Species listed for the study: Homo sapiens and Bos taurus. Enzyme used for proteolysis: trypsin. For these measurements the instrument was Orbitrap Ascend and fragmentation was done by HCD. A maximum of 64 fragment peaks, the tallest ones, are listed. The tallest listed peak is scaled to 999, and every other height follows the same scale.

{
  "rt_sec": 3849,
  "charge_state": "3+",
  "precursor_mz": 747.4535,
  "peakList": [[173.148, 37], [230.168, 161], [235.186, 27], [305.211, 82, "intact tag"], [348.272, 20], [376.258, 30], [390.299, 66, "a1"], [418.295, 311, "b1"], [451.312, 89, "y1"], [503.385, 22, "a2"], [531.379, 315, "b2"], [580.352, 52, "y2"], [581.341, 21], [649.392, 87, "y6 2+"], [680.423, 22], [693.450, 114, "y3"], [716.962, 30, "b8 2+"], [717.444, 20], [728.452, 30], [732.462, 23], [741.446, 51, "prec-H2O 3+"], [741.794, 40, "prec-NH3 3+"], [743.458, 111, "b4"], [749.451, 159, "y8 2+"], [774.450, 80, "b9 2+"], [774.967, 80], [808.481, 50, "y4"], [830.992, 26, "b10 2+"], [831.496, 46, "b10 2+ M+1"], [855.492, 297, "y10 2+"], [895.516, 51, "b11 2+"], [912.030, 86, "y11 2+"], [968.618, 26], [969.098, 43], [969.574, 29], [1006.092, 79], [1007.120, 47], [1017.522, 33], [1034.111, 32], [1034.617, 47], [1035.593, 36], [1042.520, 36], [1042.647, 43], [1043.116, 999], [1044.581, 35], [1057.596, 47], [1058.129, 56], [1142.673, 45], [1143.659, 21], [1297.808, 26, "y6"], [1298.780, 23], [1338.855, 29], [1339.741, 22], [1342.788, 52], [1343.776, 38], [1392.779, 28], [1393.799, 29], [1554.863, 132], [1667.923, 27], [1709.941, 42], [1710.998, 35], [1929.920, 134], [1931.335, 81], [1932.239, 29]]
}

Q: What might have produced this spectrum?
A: [TMTpro]-LIPDSIGK[TMTpro]DIEK[TMTpro]
Match probability: 99%

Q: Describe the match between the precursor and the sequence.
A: Compared with the calculated m/z (747.4609), the error amounts to -9.9 ppm.

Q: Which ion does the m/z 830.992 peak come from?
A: mz=830.992; ion=b10 2+; description=the first 10 residues (LIPDSIGKDI), charge 2+

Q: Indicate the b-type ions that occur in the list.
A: b1, b2, b4, b8, b9, b10 and b11.

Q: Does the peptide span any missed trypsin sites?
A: Cleavage did not occur after K8; the total is 1.